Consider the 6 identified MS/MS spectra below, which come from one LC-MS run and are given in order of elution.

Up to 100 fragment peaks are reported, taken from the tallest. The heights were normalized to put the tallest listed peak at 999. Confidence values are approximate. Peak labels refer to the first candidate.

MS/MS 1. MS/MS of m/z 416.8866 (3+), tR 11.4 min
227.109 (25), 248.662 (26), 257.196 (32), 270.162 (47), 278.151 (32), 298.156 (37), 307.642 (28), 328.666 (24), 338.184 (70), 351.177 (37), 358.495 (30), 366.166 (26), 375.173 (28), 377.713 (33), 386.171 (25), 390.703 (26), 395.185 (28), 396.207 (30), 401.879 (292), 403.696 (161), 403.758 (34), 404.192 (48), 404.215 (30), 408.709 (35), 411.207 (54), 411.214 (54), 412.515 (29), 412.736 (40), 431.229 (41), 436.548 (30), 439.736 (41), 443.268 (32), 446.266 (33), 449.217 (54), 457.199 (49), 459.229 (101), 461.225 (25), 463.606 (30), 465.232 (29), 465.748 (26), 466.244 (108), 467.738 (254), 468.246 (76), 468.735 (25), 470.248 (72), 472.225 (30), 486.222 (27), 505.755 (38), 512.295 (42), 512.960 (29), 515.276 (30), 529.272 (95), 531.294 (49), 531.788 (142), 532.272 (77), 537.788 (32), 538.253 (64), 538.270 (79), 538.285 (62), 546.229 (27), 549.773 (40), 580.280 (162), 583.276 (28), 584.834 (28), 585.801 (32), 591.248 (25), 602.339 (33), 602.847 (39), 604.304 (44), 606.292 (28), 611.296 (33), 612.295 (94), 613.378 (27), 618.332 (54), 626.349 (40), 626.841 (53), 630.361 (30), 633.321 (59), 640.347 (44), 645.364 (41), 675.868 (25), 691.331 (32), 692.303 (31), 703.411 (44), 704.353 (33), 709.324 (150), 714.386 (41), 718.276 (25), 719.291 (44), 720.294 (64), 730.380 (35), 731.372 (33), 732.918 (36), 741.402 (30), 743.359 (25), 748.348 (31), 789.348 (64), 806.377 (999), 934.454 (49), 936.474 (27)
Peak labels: y2 +YR (338.184), y3 +Q (466.244), y4 +N (580.280), y5 +E (709.324), y6 +P (806.377), y6²⁺ (403.696), y7²⁺ +K (467.738), y8²⁺ +K (531.788), b3 +WKK (443.268), y3-NH3 (449.217), y5-NH3 (692.303), y6-NH3 (789.348), y6-NH3²⁺ (395.185), y7-NH3²⁺ (459.229), b2-NH3 (298.156), p-NH3³⁺ (411.214), internal-KK (257.196)
Ranking:
- WKKPENQYR, 99%
Calculated monoisotopic mass: 1247.6411 Da
Precursor error: -2.5 ppm
Stretches of unproven order: Y8-R9

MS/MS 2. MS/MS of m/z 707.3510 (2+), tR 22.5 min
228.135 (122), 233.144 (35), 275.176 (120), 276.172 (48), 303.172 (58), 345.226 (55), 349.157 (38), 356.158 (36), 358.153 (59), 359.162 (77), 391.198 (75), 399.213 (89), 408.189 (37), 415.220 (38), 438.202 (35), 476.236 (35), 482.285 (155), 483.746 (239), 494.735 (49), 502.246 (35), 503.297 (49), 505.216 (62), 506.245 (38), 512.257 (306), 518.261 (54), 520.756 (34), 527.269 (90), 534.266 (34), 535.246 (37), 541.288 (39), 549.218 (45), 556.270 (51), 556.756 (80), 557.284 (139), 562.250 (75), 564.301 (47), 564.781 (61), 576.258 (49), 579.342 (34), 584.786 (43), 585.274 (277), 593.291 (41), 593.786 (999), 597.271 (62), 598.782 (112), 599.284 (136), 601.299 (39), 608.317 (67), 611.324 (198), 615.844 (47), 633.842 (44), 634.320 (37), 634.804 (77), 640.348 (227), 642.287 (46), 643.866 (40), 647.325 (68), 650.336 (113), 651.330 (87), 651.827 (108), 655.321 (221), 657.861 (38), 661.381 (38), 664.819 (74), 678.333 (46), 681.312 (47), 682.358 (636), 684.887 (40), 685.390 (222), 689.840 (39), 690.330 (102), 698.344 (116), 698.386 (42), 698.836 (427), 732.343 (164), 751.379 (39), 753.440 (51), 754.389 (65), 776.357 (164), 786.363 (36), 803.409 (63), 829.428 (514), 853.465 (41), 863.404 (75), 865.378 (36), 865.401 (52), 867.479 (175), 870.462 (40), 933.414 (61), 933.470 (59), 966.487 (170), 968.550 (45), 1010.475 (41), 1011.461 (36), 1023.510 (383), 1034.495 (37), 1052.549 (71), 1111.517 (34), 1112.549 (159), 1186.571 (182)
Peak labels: y3 +LGR (345.226), y4 +H (482.285), y5 +E (611.324), y6 +A (682.358), y7 +F (829.428), y7²⁺ (415.220), y8 +H (966.487), y8²⁺ (483.746), y9 +G (1023.510), y9²⁺ (512.257), y10 +Y (1186.571), y10²⁺ (593.786), y11²⁺ +I (650.336), b2 +NI (228.135), b3 +Y (391.198), b5 +GH (585.274), b6 +F (732.343), b9²⁺ +AEH (535.246), y10-H2O²⁺ (584.786), b7-NH3 (786.363), a5 (557.284), p-H2O²⁺ (698.344), p-NH3²⁺ (698.836), internal-YGH (358.153), internal-YGHF (505.216)
Ranking:
- NIYGHFAEHLGR, 99%
Calculated monoisotopic mass: 1412.6949 Da
Precursor error: -5.3 ppm
Protein match: non-reducing end alpha-L-arabinofuranosidase (NU08_0719, A0A444W2F0)
Stretches of unproven order: L10-R12

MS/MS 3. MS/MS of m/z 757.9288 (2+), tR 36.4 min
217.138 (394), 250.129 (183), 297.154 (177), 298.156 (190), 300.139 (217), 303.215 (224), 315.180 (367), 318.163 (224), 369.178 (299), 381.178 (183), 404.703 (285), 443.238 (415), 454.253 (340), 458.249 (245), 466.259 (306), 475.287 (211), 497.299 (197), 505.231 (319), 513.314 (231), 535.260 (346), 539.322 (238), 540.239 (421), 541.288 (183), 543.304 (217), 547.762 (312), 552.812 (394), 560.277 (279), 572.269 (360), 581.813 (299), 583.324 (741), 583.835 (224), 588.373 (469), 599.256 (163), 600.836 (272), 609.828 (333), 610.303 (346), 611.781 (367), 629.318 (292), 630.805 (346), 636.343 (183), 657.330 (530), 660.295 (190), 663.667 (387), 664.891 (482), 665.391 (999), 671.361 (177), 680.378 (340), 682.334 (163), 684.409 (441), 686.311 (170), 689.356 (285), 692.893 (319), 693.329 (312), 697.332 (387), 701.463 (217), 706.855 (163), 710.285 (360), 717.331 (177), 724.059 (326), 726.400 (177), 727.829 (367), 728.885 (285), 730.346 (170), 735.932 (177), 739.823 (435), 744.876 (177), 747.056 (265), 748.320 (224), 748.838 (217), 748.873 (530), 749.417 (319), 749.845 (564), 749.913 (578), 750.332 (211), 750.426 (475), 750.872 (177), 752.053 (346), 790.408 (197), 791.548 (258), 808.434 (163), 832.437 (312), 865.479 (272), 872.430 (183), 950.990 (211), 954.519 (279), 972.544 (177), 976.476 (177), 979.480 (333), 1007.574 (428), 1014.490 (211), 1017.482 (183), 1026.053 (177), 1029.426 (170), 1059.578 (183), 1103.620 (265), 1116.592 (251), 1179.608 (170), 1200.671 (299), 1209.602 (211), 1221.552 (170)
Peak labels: y4 (475.287), y5 +I (588.373), y6 +L (701.463), y10 (1200.671), y10²⁺ (600.836), y11²⁺ +K (664.891), b2 +WK (315.180), b3 +Q (443.238), b2-NH3 (298.156), p-NH3²⁺ (749.417), p-NH3²⁺ isotope (749.913)
Ranking:
- WKQELELILTNK, 90%
Calculated monoisotopic mass: 1513.8504 Da
Precursor error: -4.9 ppm
Stretches of unproven order: E4-E6, L9-K12

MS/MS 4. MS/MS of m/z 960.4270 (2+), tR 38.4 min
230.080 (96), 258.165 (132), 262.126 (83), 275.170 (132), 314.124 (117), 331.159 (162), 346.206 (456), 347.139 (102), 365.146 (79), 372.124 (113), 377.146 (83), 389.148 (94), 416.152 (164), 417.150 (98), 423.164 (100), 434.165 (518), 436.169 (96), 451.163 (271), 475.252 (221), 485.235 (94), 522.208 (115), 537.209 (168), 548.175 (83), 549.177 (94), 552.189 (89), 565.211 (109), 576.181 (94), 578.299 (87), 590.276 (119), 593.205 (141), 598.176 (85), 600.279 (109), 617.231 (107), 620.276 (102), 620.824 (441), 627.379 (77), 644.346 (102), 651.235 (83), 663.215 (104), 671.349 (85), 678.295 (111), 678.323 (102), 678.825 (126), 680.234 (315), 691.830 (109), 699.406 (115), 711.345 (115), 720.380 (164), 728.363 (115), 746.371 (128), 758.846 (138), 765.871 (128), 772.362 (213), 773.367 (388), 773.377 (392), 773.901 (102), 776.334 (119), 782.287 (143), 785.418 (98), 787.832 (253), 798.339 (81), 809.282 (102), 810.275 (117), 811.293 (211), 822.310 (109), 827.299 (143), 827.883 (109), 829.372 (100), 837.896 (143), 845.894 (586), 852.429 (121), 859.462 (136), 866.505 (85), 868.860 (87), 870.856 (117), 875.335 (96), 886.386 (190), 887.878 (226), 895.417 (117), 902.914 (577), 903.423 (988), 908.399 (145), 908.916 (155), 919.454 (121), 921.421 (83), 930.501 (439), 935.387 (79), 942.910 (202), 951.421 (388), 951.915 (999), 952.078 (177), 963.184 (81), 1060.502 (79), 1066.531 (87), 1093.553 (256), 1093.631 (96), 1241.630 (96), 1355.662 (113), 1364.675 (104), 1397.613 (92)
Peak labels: y2 +QK (275.170), y3 +A (346.206), y4 +E (475.252), y5 +D (590.276), y6 +R (746.371), y7 +L (859.462), y8 +A (930.501), y9 +Y (1093.553), y10²⁺ +F (620.824), y11 +D (1355.662), y11²⁺ (678.323), y13²⁺ +GM (772.362), y14²⁺ +F (845.894), y15²⁺ +N (902.914), b2 +DN (230.080), b3 +F (377.146), b4 +G (434.165), b5 +M (565.211), b6 +D (680.234), b7 +F (827.299), b13²⁺ (787.832), y6-H2O (728.363), b4-H2O (416.152), b5-NH3 (548.175), b6-NH3 (663.215), b7-H2O (809.282), b7-NH3 (810.275), a5 (537.209), p-H2O²⁺ (951.421), p-NH3²⁺ (951.915), internal-FGMD (451.163), y11²⁺ isotope (678.825), y15²⁺ isotope (903.423)
Ranking:
- DNFGMDFYALRDEAQK, 99%
Calculated monoisotopic mass: 1918.8520 Da
Precursor error: -6.5 ppm
Stretches of unproven order: Q15-K16

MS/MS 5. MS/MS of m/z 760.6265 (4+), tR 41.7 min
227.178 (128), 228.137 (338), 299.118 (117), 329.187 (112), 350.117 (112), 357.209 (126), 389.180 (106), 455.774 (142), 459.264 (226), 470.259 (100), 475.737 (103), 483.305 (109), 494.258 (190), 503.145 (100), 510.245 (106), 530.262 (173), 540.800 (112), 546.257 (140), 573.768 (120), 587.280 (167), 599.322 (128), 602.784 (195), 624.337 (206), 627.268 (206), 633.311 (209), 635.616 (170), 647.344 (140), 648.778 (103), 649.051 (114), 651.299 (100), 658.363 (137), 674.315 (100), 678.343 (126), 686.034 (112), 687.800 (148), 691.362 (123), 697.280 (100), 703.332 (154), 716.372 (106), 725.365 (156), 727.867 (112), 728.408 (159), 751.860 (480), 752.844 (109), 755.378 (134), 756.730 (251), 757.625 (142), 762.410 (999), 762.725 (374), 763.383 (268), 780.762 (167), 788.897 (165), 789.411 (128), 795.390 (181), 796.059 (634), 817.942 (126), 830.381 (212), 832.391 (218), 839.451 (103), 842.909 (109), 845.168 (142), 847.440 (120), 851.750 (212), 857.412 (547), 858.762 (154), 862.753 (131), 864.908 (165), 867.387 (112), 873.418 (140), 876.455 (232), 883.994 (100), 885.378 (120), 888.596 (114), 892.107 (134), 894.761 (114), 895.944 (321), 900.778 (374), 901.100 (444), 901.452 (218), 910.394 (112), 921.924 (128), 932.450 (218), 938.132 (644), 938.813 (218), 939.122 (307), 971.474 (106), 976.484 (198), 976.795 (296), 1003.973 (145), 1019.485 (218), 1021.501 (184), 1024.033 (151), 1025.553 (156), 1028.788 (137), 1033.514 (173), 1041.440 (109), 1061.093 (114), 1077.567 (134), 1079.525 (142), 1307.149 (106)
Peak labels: y7 (795.390), y8 +H (932.450), y9 +S (1019.485), y9²⁺ (510.245), y11²⁺ +NA (602.784), y14²⁺ +ILF (789.411), y22³⁺ (857.412), y24³⁺ +LE (938.132), b2 +IN (228.137), b4 +LE (470.259)
Ranking:
- INLEWTEINHPDILFNASHFSDGTLR, 90%
Calculated monoisotopic mass: 3038.4886 Da
Precursor error: -3.9 ppm
Stretches of unproven order: I1-N2, L3-E4, W5-D12, I13-F15, N16-A17, F20-R26

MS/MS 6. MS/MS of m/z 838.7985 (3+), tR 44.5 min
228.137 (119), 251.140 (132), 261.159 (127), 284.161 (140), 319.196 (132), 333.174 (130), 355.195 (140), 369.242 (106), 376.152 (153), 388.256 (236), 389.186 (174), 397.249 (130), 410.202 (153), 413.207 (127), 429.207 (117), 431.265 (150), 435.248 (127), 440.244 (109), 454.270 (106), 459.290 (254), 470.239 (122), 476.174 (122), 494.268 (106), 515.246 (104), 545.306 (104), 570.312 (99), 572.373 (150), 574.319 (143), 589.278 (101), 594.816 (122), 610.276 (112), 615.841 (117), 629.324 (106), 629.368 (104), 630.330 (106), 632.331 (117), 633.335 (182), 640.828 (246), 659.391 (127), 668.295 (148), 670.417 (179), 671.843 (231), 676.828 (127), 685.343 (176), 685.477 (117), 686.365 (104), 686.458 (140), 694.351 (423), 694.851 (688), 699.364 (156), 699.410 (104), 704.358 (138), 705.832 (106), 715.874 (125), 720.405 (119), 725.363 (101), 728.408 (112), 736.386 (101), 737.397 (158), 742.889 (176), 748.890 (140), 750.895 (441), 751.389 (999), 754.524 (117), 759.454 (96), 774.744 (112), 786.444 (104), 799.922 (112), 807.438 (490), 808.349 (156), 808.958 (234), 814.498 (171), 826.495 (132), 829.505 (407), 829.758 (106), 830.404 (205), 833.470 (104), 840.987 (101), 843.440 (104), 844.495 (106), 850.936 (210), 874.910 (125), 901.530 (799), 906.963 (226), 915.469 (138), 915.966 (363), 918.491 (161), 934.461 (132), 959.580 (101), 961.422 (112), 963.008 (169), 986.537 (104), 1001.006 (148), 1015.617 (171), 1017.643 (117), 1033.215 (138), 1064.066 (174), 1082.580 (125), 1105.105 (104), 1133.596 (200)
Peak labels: y3 +QIK (388.256), y4 +A (459.290), y5 +I (572.373), y7 +EI (814.498), y8 +S (901.530), b4 (413.207), b13²⁺ (694.351), b14²⁺ +L (750.895), b15²⁺ +L (807.438), b16²⁺ +S (850.936), b17²⁺ +E (915.469), b20²⁺ +IIA (1064.066), y13-NH3²⁺ (699.410), b6-H2O (629.324), b10-H2O (1082.580), b13-H2O²⁺ (685.343), b17-NH3²⁺ (906.963), b18-H2O²⁺ (963.008), b13²⁺ isotope (694.851)
Ranking:
- NQGLHPKPIDSAELLSEIIAQIK, 90%
Calculated monoisotopic mass: 2513.3853 Da
Precursor error: -4.6 ppm
Stretches of unproven order: N1-L4, H5-E13, Q21-K23

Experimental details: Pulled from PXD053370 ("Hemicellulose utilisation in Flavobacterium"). Sample origin: Flavobacterium sp. F52. Conditions of this sample: strain: DSM2064 (UW101); material: whole cells; medium: minimal A medium with xyloglucan. Protease for the digest: trypsin. Mass spectrometer used: Orbitrap Fusion.